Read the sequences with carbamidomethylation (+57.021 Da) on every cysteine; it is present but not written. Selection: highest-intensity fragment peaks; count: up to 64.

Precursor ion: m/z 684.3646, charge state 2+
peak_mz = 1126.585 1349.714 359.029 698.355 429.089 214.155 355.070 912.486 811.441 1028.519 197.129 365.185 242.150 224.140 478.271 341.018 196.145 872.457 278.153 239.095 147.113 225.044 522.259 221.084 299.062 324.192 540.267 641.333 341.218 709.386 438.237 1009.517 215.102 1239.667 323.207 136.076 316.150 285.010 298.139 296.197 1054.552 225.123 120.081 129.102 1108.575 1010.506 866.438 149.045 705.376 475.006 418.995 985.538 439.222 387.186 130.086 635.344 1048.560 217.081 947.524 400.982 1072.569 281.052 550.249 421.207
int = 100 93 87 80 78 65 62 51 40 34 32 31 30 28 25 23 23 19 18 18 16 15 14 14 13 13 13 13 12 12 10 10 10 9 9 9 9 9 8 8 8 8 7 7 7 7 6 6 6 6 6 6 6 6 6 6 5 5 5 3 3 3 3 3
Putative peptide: QLVDTLGYLSMK, secure
Chemical formula: C61H102N14O19S; Theoretical neutral mass: 1366.7166 Da; Precursor error: -1.5 ppm; Backbone bonds with an ion: 11 of 11; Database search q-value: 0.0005; Residues whose order the peaks leave open: none
Fragment matches:
- y1-H2O, 129.102
- y1-NH3, 130.086
- imm(Y), 136.076
- y1, 147.113
- a2, 214.155
- internal VD, 215.102
- internal DT, 217.081
- b2-H2O, 224.140
- b2-NH3, 225.123
- b2, 242.150
- y2, 278.153
- internal VDT-H2O, 298.139
- internal VDT, 316.150
- b3-H2O, 323.207
- b3-NH3, 324.192
- b3, 341.218
- y3, 365.185
- internal DTLG, 387.186
- internal GYLS, 421.207
- b4-H2O, 438.237
- b4-NH3, 439.222
- y4, 478.271
- b5-NH3, 540.267
- y5, 641.333
- y6, 698.355
- b7-H2O, 709.386
- y7, 811.441
- b8-H2O, 872.457
- y8, 912.486
- b9-H2O, 985.538
- b10-H2O, 1072.569
- y10-H2O, 1108.575
- y10, 1126.585
- y11, 1239.667

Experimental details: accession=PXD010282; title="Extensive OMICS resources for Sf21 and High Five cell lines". The study covers Spodoptera frugiperda and Trichoplusia ni. Sample details: strain: High Five; material: cells; extract: tryptic peptides, high pH reversed-phase prefractionated; method: MaxQuant Andromeda peak list, HCD FTMS. Proteins were proteolysed with trypsin. Charge deconvolution was applied to those fragments whose charge was readable.